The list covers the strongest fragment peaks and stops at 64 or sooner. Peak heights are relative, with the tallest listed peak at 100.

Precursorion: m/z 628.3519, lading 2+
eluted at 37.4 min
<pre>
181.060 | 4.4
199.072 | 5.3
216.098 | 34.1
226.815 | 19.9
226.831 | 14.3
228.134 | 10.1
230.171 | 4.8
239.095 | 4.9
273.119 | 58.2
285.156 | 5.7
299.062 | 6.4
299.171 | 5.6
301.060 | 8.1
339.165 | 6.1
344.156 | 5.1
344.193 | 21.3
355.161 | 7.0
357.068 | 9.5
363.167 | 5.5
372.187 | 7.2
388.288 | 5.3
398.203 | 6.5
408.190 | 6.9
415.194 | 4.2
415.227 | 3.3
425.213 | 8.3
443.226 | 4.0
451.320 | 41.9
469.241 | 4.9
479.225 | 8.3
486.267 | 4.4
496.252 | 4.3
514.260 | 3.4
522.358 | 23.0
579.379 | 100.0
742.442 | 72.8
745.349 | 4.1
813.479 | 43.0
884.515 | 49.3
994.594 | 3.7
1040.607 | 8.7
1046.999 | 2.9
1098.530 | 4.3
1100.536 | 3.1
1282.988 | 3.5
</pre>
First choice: SQGVAAYGAK[TMTpro]
Probability: 0.99
Could also be: none close
Monoisotopic mass: 1254.6893 Da | Explained intensity: 79% | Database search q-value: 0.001 | Observed mass: 1254.689 Da | Order taken from the database: S1-Q2
Peak annotations: y3 579.379; y4 742.442; b3 273.119; y6 884.515; y5 813.479; y1 451.320; b2 216.098; y2 522.358; a4 344.193; int(GVA) 228.134; y8 1040.607; b5-H2O 425.213; b4 372.187; b4-NH3 355.161; int(QGV) 285.156; int(GVAA) 299.171; int(AAYG) 363.167; b2-NH3 199.072; a6 486.267; b6-H2O 496.252; b5 443.226; b6 514.260; a5 415.227

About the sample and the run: The proteins were cleaved with trypsin. Measurements were performed with Orbitrap Fusion Lumos as the instrument.